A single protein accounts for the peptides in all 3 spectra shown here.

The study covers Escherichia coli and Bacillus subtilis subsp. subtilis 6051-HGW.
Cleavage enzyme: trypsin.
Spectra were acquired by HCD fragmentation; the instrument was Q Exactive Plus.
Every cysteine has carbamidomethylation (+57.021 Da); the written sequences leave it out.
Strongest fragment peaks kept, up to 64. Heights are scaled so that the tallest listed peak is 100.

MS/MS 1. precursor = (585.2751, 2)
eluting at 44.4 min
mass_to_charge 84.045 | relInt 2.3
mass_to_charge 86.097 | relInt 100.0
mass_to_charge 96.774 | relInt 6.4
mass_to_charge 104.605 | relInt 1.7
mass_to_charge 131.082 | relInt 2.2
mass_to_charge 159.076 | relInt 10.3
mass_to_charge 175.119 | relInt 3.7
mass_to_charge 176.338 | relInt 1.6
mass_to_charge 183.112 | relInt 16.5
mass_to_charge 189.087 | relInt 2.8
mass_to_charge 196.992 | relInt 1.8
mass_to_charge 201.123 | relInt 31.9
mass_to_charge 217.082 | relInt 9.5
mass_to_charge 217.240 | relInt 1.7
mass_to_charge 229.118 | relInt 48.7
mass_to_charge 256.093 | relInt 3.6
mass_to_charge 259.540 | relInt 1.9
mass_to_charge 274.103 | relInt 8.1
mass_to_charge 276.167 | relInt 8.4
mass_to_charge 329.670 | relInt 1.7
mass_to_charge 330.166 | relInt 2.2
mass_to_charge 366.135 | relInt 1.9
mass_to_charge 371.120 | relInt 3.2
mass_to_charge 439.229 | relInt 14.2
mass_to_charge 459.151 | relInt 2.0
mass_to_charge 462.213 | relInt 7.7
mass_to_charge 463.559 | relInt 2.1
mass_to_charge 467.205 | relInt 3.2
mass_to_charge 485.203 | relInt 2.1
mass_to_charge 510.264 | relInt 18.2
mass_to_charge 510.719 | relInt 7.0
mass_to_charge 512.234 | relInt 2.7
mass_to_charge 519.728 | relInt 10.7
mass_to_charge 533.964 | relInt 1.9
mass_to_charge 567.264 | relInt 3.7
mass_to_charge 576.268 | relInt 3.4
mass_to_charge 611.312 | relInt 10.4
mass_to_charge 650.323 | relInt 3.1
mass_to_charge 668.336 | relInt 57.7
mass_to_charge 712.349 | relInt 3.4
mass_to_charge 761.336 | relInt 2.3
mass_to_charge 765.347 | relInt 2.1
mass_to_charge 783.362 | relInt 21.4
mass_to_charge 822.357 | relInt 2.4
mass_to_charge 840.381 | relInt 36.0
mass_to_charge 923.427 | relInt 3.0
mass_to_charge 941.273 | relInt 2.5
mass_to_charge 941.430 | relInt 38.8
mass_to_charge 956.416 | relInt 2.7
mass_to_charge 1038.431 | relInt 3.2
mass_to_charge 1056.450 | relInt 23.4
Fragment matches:
- y1 +R, 175.12
- y2 +T, 276.17
- y3 +Y, 439.23
- y4 +A, 510.26
- y5 +T, 611.31
- y6 +G, 668.34
- y7 +D, 783.36
- y8 +G, 840.38
- y9 +T, 941.43
- y10 +D, 1056.45
- b2 +ID, 229.12
- b3 +T, 330.17
- y6-H2O, 650.32
- y7-H2O, 765.35
- y9-H2O, 923.43
- y9-H2O^2, 462.21
- y10-H2O^2, 519.73
- a2, 201.12
- p-H2O^2, 576.27
- internal TG-CO, 131.08
- internal TG, 159.08
- internal DT-CO, 189.09
- internal DT, 217.08
- internal DTG-H2O, 256.09
- internal DTG, 274.10
- immonium L/I, 86.10
Best hit: IDTGDGTAYTR
Est. probability: 0.99
Also possible: none close

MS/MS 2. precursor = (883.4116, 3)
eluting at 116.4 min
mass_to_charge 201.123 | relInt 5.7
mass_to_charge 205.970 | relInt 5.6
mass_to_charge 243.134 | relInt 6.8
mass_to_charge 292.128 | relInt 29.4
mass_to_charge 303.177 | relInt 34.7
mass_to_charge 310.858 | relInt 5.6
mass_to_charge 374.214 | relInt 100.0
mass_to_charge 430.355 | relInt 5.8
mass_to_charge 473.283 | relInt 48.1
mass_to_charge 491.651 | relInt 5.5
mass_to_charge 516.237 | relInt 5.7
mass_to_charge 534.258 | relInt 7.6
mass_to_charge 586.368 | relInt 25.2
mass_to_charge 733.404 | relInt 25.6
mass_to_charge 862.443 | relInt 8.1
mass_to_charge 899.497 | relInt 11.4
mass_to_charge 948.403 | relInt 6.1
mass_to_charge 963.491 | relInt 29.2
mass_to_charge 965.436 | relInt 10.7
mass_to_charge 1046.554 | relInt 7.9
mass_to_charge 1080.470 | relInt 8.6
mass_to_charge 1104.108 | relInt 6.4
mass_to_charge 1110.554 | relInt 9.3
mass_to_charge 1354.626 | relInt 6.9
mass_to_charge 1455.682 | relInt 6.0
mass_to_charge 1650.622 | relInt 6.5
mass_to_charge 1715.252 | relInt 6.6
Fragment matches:
- y2 +QR, 303.18
- y3 +A, 374.21
- y4 +V, 473.28
- y5 +I, 586.37
- y6 +M[Oxidation], 733.40
- y7 +E, 862.44
- y8 +T, 963.49
- y9 +F, 1110.55
- y11 +DE, 1354.63
- y12 +T, 1455.68
- b3 +SGF, 292.13
- b5 +LE, 534.26
- b9, 965.44
- b10 +D, 1080.47
- y8-CH4SO, 899.50
- y9-CH4SO, 1046.55
- b9-NH3, 948.40
- internal LE, 243.13
Best hit: SGFLEMSNVDLTDEFTEM[Oxidation]IVAQR
Est. probability: 0.99
Also possible: none close

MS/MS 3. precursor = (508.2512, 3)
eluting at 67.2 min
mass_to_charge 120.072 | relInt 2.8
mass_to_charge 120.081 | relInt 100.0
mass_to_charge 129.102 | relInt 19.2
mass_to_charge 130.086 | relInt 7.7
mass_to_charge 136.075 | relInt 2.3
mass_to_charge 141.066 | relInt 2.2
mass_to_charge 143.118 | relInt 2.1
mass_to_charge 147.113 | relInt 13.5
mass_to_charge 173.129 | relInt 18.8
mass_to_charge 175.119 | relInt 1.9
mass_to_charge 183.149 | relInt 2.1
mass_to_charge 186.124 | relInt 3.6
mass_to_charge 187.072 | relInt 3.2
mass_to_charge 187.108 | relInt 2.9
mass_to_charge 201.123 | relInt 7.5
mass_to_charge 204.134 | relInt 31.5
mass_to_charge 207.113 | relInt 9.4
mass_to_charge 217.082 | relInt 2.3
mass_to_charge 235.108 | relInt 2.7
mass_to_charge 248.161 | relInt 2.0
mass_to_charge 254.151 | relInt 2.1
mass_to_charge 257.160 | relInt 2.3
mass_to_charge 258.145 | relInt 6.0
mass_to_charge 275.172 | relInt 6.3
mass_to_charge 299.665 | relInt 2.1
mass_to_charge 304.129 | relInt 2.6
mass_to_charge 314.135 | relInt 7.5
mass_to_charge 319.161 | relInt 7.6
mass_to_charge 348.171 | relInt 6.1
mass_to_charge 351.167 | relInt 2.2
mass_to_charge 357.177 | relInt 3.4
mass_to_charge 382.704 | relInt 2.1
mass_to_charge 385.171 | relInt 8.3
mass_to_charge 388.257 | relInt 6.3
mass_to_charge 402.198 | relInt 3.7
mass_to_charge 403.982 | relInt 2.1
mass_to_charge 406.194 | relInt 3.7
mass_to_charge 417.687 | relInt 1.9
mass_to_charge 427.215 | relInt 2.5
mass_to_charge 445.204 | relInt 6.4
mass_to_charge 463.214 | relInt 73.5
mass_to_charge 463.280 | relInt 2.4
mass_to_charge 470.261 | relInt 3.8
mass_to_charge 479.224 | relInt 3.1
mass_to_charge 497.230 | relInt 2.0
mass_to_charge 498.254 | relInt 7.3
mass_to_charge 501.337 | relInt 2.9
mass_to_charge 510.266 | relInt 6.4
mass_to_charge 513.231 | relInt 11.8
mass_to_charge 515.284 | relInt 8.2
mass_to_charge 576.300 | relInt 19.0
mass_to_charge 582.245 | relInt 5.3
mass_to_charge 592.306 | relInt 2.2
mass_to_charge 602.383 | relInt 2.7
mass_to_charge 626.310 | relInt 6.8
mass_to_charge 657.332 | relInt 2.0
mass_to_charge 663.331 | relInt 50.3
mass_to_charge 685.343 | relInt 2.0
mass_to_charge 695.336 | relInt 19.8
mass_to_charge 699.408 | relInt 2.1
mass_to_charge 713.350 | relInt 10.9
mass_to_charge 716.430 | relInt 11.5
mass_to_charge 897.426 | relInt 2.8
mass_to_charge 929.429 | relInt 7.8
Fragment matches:
- y1 +K, 147.11
- y2 +G, 204.13
- y3 +D, 319.16
- y4 +S, 406.19
- y5 +G, 463.21
- y6 +I, 576.30
- y7 +S, 663.33
- y9 +SF, 897.43
- b4, 427.22
- b5 +A, 498.25
- b6 +Q, 626.31
- b7 +S, 713.35
- y1-H2O, 129.10
- y1-NH3, 130.09
- y2-H2O, 186.12
- y2-NH3, 187.11
- y5-H2O, 445.20
- b7-H2O, 695.34
- b9-H2O, 929.43
- a2, 183.15
- a5, 470.26
- internal SI-CO, 173.13
- internal DA, 187.07
- internal SI, 201.12
- internal SF-CO, 207.11
- internal TD, 217.08
- internal SF, 235.11
- internal SIG, 258.15
- internal PTD, 314.14
- internal PTDA, 385.17
- internal PTDAQ, 513.23
- immonium F, 120.08
Best hit: IPTDAQSFSIGSDGK
Est. probability: 0.99
Also possible: none close

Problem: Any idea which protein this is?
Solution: Flagellar basal-body rod protein FlgG (flgG, P23446, Bacillus subtilis).

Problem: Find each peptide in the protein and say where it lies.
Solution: IDTGDGTAYTR (104-114), IPTDAQSFSIGSDGK (144-158), SGFLEMSNVDLTDEFTEMIVAQR (218-240).

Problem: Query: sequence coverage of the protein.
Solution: 19%, that is 49 of 264 residues.